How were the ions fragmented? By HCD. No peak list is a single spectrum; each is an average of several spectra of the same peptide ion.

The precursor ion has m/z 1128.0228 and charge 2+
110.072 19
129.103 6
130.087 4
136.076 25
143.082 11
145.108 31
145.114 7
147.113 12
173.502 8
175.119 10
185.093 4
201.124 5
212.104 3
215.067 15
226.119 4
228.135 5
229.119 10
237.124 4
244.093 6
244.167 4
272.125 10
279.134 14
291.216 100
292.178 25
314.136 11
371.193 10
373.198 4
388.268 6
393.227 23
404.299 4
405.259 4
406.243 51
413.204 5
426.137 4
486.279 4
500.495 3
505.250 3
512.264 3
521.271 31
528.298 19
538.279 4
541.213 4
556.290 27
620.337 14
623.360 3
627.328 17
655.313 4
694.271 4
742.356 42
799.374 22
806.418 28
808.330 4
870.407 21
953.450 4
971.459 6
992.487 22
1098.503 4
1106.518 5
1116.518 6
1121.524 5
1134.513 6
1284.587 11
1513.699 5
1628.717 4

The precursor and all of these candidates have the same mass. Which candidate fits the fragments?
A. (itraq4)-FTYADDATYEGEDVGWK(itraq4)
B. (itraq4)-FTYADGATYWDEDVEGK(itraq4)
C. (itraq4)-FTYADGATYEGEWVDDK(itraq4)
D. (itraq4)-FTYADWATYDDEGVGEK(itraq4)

C, namely (itraq4)-FTYADGATYEGEWVDDK(itraq4). Matched b and y fragment ions: 8 for A, 14 for B, 19 for C and 9 for D.

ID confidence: 0.99
Peak annotations: 136.076 [Y immonium] | 145.108 [cleaved tag] | 244.093 [internal ADG] | 291.216 [y1] | 292.178 [b1] | 393.227 [b2] | 406.243 [y2] | 521.271 [y3] | 528.298 [a3] | 538.279 [b3-18] | 556.290 [b3] | 620.337 [y4] | 627.328 [b4] | 742.356 [b5] | 799.374 [b6] | 806.418 [y5] | 870.407 [b7] | 953.450 [b8-18] | 971.459 [b8] | 992.487 [y7] | 1106.518 [a9] | 1116.518 [b9-18] | 1121.524 [y8] | 1134.513 [b9] | 1284.587 [y9] | 1513.699 [y12] | 1628.717 [y13]